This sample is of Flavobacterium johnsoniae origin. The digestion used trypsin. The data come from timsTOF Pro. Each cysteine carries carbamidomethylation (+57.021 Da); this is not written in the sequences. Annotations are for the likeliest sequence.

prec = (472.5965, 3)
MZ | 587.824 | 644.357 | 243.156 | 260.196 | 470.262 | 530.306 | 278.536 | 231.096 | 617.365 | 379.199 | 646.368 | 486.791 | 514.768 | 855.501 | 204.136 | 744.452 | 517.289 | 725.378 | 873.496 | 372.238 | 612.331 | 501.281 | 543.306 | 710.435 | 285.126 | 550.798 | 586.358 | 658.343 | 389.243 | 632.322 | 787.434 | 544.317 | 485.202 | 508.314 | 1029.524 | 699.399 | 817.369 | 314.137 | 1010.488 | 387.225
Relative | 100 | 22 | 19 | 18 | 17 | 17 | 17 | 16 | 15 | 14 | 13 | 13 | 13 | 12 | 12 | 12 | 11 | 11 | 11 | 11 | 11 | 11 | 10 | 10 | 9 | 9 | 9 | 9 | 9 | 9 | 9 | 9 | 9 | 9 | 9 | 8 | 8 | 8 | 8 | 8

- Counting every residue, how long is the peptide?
  Residue count: 13.

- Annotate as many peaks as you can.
  260.196  y2
389.243  y3
517.289  y4
744.452  y6
873.496  y7
486.791  y8++
530.306  y9++
587.824  y10++
644.357  y11++
855.501  y7-H2O
470.262  internal-VQEL

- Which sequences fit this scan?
  GALDSVEKVQELK - 99%